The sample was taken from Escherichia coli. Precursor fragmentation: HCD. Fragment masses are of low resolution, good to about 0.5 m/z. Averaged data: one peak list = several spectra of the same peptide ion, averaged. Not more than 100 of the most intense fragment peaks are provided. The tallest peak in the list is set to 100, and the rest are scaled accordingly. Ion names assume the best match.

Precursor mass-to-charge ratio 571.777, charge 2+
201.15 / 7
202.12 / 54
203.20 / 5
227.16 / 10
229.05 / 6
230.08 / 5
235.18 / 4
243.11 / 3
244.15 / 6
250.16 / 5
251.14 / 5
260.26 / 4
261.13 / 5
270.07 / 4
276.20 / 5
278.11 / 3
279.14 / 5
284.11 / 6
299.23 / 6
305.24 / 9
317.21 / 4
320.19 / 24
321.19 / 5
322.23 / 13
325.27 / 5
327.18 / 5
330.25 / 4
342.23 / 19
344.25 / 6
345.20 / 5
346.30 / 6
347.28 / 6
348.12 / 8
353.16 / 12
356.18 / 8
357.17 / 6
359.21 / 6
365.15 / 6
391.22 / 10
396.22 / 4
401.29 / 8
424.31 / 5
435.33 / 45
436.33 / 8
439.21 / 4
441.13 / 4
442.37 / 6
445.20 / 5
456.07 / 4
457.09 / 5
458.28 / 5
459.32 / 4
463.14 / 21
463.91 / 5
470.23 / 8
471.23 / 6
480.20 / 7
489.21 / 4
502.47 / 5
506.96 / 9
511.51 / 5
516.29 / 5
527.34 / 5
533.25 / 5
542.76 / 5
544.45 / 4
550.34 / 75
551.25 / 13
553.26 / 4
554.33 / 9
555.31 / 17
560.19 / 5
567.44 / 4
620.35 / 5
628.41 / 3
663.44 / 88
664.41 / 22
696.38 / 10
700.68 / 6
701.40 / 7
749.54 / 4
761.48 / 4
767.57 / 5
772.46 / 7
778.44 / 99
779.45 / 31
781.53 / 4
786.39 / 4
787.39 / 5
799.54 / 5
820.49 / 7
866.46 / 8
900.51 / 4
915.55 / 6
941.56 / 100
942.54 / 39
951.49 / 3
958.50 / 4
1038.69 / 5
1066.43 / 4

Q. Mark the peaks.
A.
m/z 322.23: y_2
m/z 435.33: y_3
m/z 550.34: y_4
m/z 663.44: y_5
m/z 778.44: y_6
m/z 941.56: y_7
m/z 202.12: b_2
m/z 365.15: b_3
m/z 480.20: b_4
m/z 305.24: y_2-NH3
m/z 348.12: b_3-NH3
m/z 463.14: b_4-NH3
m/z 951.49: b_8-NH3
m/z 436.33: y_3 M+1
m/z 551.25: y_4 M+1
m/z 664.41: y_5 M+1
m/z 779.45: y_6 M+1
m/z 942.54: y_7 M+1

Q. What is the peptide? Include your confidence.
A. SNYDIDLFR
Est. probability: 0.99
Competing matches: none in contention

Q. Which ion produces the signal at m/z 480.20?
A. Ion: b_4. m/z: 480.20. Corresponds to the first 4 residues (SNYD), charge 1+.

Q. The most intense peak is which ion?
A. What appears at m/z 941.56 is y_7, namely the last 7 residues (YDIDLFR), charge 1+.

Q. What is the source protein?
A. Alanine--tRNA ligase (alaS, P00957), residues 253 to 261.